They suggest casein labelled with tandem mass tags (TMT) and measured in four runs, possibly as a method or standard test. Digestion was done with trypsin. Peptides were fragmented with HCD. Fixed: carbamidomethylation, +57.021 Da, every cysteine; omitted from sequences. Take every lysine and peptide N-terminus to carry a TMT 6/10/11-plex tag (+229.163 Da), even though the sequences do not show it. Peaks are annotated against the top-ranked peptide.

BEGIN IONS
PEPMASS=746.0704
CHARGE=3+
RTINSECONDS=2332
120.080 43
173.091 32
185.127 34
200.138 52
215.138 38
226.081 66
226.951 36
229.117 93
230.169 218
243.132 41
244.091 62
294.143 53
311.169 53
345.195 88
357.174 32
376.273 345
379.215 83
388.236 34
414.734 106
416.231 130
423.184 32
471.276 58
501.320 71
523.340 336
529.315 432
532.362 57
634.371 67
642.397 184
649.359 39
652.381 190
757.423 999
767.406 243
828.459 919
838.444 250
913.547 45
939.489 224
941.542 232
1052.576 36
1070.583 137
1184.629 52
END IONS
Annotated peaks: 120.080 is imm F | 173.091 is internal TA | 185.127 is internal AI | 215.138 is internal LT | 226.081 is internal EN-H2O | 229.117 is internal LD | 230.169 is intact tag | 243.132 is internal LE | 244.091 is internal EN | 345.195 is b1 | 357.174 is internal LEN | 376.273 is y1 | 388.236 is a2 | 416.231 is b2 | 501.320 is a3 | 523.340 is y2 | 529.315 is b3 | 634.371 is y3-H2O | 642.397 is b4 | 652.381 is y3 | 757.423 is b5 | 767.406 is y4 | 828.459 is b6 | 838.444 is y5 | 913.547 is a7 | 939.489 is y6 | 941.542 is b7 | 1052.576 is y7 | 1070.583 is b8 | 1184.629 is b9
What it could be:
* DAILDALENLTADEFK, probability 0.99
Elemental formula: C94[13C]8H164N20[15N]2O33
Calculated mass: 2235.2040 Da
Error: -6.5 ppm
Backbone bonds with an ion: 15 of 15
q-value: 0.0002
Residues the ladder does not order: none